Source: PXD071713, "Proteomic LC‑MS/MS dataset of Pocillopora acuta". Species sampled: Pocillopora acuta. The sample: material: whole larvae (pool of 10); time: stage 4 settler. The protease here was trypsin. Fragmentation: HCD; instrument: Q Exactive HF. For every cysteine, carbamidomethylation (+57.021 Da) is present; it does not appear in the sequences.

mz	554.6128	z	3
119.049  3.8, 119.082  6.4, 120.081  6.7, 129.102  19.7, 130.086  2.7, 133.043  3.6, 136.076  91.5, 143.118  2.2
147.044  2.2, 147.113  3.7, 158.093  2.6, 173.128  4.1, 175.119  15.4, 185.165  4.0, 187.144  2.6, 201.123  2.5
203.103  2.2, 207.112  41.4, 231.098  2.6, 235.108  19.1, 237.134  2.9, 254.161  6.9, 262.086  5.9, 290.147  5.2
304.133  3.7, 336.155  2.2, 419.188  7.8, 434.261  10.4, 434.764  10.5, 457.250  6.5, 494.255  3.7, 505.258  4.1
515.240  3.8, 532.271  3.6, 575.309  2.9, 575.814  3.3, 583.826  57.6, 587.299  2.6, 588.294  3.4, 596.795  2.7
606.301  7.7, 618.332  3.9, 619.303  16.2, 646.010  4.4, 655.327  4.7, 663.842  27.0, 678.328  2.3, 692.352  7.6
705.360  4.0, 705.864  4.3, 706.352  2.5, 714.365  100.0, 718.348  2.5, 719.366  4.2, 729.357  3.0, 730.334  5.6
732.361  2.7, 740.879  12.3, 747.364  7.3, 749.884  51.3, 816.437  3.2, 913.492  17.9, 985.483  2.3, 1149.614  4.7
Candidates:
#1 YATCPRPPLTCGLR - 99%
Elemental formula: C71H116N22O20S2; Error: -0.7 ppm; Bond coverage: 9 of 13; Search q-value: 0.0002; From protein: Galaxin-like repeats domain-containing protein (PMEA_00003661, A0AAU9WD01); Precursor neutral mass: 1660.817 Da
Interpreted peaks: immonium C(cam) (133.04) | immonium Y (136.08) | y1-NH3 (158.09) | y1 (175.12) | a2 (207.11) | b2 (235.11) | internal PR (254.16) | internal TC (262.09) | b3 (336.16) | y8++ (457.25) | y4 (505.26) | internal TCPR (515.24) | y10-NH3++ (575.31) | y10-NH3++ M+1 (575.81) | y10++ (583.83) | y5-H2O (588.29) | y5 (606.30) | y11-NH3++ (655.33) | y11++ (663.84) | y12-H2O++ (705.36) | y12-H2O++ M+1 (705.86) | y12++ (714.37) | y13-H2O++ (740.88) | y13++ (749.88) | y7 (816.44) | y8 (913.49) | y10-NH3 (1149.61)